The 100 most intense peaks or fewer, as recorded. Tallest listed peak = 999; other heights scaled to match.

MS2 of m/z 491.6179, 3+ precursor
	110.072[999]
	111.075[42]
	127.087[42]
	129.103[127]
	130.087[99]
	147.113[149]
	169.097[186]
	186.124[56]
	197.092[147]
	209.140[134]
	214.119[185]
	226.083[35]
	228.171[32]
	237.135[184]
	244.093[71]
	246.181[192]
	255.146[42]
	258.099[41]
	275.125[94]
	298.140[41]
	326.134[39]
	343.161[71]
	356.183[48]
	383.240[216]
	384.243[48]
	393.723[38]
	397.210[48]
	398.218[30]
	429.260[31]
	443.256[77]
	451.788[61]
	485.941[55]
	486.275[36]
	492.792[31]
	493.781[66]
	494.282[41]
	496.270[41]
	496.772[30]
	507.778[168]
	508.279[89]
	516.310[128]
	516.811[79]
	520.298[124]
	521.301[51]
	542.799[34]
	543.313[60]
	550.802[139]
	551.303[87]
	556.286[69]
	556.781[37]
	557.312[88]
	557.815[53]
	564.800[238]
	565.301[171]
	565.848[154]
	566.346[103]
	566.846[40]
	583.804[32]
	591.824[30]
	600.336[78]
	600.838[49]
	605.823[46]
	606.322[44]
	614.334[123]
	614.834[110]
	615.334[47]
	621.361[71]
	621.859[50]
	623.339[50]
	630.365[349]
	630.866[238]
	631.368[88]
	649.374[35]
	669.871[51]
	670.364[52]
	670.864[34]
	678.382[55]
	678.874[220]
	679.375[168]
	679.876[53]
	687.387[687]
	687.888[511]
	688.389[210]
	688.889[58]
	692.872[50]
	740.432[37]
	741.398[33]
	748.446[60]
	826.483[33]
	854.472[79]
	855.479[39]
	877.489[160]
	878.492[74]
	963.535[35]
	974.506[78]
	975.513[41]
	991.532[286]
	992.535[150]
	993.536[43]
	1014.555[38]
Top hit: VNEVERLIHHVK
Certainty: 0.99
Modifications: none | Calculated mass: 1471.8259 Da | Mass error: +4.0 ppm | Matched intensity: 65% | Protein match: Amine oxidase [flavin-containing] B (MAOB, P27338) | Location: 82-93 | Protein's organism: Homo sapiens | Observed mass: 1471.832 Da | Residues the ladder does not order: R6-I8
Peaks accounted for: 147.11 y1, 246.18 y2, 383.24 y3, 520.30 y4, 451.79 y7++, 516.31 y8++, 565.85 y9++, 630.37 y10++, 687.39 y11++, 214.12 b2, 343.16 b3, 614.33 b10++, 129.10 y1-H2O, 130.09 y1-NH3, 228.17 y2-H2O, 621.36 y10-H2O++, 678.38 y11-H2O++, 678.87 y11-NH3++, 197.09 b2-NH3, 326.13 b3-NH3, 605.82 b10-NH3++, 186.12 a2, 485.94 p-NH3+++, 209.14 HV-CO internal, 226.08 NE-H2O internal, 237.14 HV internal, 244.09 NE internal, 275.13 HH internal, 110.07 Imm-H, 111.08 Imm-H isotope, 384.24 y3 isotope, 486.28 p-NH3+++ isotope, 516.81 y8++ isotope, 521.30 y4 isotope, 566.35 y9++ isotope, 566.85 y9++ 2nd isotope, 606.32 b10-NH3++ isotope, 614.83 b10++ isotope, 615.33 b10++ 2nd isotope, 621.86 y10-H2O++ isotope, 630.87 y10++ isotope, 631.37 y10++ 2nd isotope, 679.38 y11-NH3++ isotope, 679.88 y11-NH3++ 2nd isotope, 687.89 y11++ isotope, 688.39 y11++ 2nd isotope, 688.89 y11++ 3rd isotope

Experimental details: Derived from Homo sapiens. The sample: method: Q Exactive, LC-MS/MS. Protein digestion was performed with trypsin. MS/MS fragmentation: HCD.